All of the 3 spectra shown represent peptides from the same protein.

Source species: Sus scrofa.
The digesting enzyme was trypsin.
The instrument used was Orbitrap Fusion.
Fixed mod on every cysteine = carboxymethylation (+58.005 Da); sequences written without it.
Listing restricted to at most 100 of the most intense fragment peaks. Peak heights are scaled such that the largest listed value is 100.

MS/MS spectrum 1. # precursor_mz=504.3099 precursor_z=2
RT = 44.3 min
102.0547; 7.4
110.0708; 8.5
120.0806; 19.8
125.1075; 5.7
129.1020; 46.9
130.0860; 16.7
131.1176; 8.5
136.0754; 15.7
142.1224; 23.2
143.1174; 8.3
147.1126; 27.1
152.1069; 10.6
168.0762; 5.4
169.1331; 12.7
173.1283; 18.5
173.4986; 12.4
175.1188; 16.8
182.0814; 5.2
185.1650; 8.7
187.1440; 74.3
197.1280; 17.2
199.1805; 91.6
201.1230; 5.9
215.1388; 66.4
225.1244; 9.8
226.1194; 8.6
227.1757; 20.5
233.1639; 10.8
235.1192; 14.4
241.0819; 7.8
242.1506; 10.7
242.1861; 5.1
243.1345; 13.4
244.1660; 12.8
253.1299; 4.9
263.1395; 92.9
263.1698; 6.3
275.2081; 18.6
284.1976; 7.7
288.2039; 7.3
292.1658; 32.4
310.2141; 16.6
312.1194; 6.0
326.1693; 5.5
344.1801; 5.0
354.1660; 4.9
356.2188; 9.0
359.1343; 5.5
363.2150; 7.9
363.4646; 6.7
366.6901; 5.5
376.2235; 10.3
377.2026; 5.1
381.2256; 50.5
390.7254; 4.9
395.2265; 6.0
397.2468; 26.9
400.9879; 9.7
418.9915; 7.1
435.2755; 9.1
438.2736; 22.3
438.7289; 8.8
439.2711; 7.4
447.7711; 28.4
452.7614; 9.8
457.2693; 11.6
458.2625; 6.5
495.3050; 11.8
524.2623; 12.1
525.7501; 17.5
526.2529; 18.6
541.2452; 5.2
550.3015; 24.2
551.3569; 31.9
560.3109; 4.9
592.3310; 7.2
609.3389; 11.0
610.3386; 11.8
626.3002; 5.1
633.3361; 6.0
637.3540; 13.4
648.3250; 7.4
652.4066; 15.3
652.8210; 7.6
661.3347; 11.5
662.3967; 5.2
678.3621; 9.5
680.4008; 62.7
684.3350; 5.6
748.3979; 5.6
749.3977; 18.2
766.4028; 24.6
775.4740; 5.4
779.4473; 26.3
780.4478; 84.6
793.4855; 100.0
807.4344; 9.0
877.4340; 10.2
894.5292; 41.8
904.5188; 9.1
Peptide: LTLEIYKK
Certainty: 99%
Could also be: none
Assignments: immonium E = 102.0547, y1-H2O = 129.1020, y1-NH3 = 130.0860, immonium Y = 136.0754, y1 = 147.1126, a2 = 187.1440, b2-H2O = 197.1280, b2 = 215.1388, y2 = 275.2081, b3-H2O = 310.2141, int. LEI = 356.2188, y6++ = 397.2468, y3 = 438.2736, y7++ = 447.7711, b4 = 457.2693, parent-H2O++ = 495.3050, y4 = 551.3569, y5-H2O = 662.3967, y5 = 680.4008, y6-H2O = 775.4740, y6 = 793.4855, y7 = 894.5292

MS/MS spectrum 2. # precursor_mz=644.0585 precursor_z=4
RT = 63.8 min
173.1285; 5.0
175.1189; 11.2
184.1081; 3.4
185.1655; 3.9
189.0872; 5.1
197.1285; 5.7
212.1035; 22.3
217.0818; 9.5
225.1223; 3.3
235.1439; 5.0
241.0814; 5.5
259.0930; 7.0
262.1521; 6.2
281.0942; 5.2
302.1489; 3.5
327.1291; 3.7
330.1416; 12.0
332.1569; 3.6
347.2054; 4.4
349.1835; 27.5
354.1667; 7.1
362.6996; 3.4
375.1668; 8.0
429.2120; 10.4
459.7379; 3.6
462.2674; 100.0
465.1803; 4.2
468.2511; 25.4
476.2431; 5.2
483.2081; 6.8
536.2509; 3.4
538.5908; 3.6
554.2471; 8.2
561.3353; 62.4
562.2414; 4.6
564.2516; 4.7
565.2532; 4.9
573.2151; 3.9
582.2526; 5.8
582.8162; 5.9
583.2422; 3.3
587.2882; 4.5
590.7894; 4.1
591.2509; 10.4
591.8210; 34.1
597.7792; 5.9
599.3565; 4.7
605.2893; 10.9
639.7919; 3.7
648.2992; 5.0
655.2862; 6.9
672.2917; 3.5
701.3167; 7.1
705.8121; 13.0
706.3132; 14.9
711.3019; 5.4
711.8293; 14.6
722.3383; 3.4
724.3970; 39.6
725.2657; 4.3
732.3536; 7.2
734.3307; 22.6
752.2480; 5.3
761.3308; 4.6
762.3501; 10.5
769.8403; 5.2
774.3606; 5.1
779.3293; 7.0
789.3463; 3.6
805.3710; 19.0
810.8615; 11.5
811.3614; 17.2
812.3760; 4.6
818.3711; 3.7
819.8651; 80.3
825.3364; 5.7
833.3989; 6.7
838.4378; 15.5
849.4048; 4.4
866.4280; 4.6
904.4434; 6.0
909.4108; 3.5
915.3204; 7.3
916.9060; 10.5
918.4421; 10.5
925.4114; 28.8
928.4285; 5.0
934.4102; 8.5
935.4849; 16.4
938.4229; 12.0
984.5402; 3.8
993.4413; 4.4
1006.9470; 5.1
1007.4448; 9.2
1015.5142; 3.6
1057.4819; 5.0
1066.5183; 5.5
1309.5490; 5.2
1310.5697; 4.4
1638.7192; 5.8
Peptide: TDLN[+0.9840]HENLKGGDDLDPNYVLSSR
Certainty: 90%
Could also be: none
Assignments: y1 = 175.1189, int. PN-CO = 184.1081, a2 = 189.0872, int. PN = 212.1035, b2 = 217.0818, y2 = 262.1521, int. DPN = 327.1291, y3-NH3 = 332.1569, y3 = 349.1835, y6++ = 362.6996, int. PNY = 375.1668, y8-NH3++ = 459.7379, y4 = 462.2674, y8++ = 468.2511, y5 = 561.3353, b5 = 582.2526, b11++ = 590.7894, b12++ = 648.2992, b13++ = 705.8121, b13++ isotope = 706.3132, b6 = 711.3019, y6 = 724.3970, b14++ = 762.3501, b15-H2O++ = 810.8615, b15-NH3++ = 811.3614, b15++ = 819.8651, b7 = 825.3364, y7 = 838.4378, y16-NH3++ = 866.4280, b17-NH3++ = 916.9060, b17++ = 925.4114, y8 = 935.4849, b8 = 938.4229, b18++ = 1006.9470, b18++ isotope = 1007.4448, b9 = 1066.5183, b15 = 1638.7192

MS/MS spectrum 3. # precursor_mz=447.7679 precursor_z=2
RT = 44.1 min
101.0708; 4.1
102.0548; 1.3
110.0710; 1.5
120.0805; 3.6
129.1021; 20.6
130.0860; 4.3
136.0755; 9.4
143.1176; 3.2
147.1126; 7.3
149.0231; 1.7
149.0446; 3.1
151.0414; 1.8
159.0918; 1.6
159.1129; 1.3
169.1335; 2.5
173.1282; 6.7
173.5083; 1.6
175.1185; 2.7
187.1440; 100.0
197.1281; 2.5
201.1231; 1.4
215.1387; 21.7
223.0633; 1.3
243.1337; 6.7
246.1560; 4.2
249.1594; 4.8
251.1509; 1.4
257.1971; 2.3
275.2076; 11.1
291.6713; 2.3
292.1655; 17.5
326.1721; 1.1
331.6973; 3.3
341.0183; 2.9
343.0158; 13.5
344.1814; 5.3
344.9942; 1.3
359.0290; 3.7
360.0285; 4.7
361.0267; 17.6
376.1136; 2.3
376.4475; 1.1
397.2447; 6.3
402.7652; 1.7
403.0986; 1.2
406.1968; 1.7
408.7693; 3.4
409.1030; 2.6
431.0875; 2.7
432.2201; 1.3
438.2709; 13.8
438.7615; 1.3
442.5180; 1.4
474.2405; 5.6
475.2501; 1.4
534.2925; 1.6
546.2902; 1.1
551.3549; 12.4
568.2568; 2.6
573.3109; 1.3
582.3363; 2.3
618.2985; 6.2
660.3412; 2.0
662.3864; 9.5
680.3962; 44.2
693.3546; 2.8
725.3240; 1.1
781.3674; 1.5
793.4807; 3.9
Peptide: TLEIYKK
Certainty: 99%
Could also be: none
Assignments: immonium E = 102.0548, y1-H2O = 129.1021, y1-NH3 = 130.0860, immonium Y = 136.0755, y1 = 147.1126, a2 = 187.1440, b2-H2O = 197.1281, b2 = 215.1387, int. LE = 243.1337, y2-H2O = 257.1971, y2 = 275.2076, int. YK = 292.1655, b3-H2O = 326.1721, y5-H2O++ = 331.6973, b3 = 344.1814, y6++ = 397.2447, int. EIY = 406.1968, y3 = 438.2709, parent-H2O++ = 438.7615, int. EIYK = 534.2925, y4 = 551.3549, y5-H2O = 662.3864, y5 = 680.3962, y6 = 793.4807

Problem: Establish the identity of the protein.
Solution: Creatine kinase M-type (CKM, Q5XLD3).

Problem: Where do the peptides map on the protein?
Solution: LTLEIYKK (34-41), TLEIYKK (35-41), TDLNHENLKGGDDLDPNYVLSSR (108-130).

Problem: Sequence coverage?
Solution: In residues: 31 of 381, or 8%.